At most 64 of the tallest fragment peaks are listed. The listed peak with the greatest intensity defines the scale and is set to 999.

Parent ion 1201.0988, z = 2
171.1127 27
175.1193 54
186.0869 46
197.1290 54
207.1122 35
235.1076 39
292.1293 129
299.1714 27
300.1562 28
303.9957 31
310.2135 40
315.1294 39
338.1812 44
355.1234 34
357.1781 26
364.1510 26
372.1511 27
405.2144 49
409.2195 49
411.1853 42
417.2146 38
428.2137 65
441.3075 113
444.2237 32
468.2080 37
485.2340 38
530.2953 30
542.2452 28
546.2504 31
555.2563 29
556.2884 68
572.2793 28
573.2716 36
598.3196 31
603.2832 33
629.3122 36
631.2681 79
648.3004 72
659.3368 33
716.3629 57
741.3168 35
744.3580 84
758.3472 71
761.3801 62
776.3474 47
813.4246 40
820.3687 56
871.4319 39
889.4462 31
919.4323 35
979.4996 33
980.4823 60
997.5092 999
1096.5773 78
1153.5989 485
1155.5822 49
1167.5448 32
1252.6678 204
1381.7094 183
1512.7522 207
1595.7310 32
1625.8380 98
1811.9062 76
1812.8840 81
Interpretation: SFGLGQGEIMEVGVPSGSIFAYR
ID confidence: firm
Could also be: nothing close
Modifications: none | Formula: C108H165N27O33S | Matched intensity: 71% | Bond coverage: 16 of 22 | Protein match: TrkA C-terminal domain protein (HCBAA847_1986, A0AAI8MP63) | Residues: 143-165
Peak annotations: 171.1127 internal-GL | 175.1193 y1+ | 186.0869 internal-GQ | 197.1290 internal-VP | 207.1122 a2+ | 235.1076 b2+ | 292.1293 b3+ | 299.1714 internal-LGQ | 300.1562 internal-GEI | 315.1294 internal-QGE | 338.1812 y2+ | 372.1511 internal-GQGE | 405.2144 b4+ | 409.2195 y3+ | 428.2137 internal-QGEI | 444.2237 b5-H2O+ | 556.2884 y4+ | 572.2793 b6-H2O+ | 573.2716 b6-NH3+ | 758.3472 b8-H2O+ | 813.4246 y7+ | 871.4319 b9-H2O+ | 889.4462 b9+ | 979.4996 y9-H2O+ | 980.4823 y9-NH3+ | 997.5092 y9+ | 1096.5773 y10+ | 1153.5989 y11+ | 1252.6678 y12+ | 1381.7094 y13+ | 1512.7522 y14+ | 1625.8380 y15+ | 1811.9062 y17+

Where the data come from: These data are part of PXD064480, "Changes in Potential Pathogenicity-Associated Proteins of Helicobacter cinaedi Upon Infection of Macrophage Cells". The specimen is from Helicobacter cinaedi CCUG 18818 = ATCC BAA-847. Sample conditions: strain: ATCC BAA-847. Proteins were proteolysed with trypsin. Spectra were acquired on Q Exactive HF.